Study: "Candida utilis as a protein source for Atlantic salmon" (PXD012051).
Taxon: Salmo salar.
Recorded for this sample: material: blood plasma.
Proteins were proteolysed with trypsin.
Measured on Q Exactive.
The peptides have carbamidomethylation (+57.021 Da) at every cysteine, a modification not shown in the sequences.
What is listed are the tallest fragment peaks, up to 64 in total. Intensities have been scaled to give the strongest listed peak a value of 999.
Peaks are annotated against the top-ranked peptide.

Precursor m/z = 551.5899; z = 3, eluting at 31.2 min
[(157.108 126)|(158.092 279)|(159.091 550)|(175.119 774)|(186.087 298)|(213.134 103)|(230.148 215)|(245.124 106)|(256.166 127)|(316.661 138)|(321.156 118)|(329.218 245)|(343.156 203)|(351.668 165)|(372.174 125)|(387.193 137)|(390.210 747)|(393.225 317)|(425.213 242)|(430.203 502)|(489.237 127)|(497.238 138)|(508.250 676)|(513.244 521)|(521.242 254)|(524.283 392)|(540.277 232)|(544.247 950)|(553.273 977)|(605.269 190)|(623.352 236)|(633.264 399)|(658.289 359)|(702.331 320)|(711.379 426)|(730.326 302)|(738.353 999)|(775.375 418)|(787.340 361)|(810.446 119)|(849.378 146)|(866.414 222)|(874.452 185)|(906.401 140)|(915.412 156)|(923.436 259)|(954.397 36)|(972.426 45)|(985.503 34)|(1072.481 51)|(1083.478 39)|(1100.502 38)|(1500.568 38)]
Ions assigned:
- y(1)+ +R, 175.119
- y(4)+ +GAS, 390.210
- y(5)+ +Y, 553.273
- y(7)+ +GQ, 738.353
- y(8)+ +Q, 866.414
- y(9)+ +G, 923.436
- b(3)++ +RTG, 158.092
- b(4)+ +D, 430.203
- b(5)+ +N, 544.247
- b(6)+ +W, 730.326
- b(7)+ +G, 787.340
- b(8)+ +Q, 915.412
- b(9)+ +G, 972.426
- y(1)-H2O+, 157.108
- y(2)-NH3+, 245.124
- y(8)-NH3+, 849.378
- y(9)-NH3+, 906.401
- a(6)+, 702.331
- internal GQ, 186.087
- immonium W, 159.091
ID: RTGDNWGQGQYGASR
Posterior probability: 99%
Modified residues: none
Molecular formula: C68H101N25O24
Calculated mass: 1651.7451 Da
Backbone bonds with an ion: 10 of 14
Order taken from the database: R1-G3, G12-S14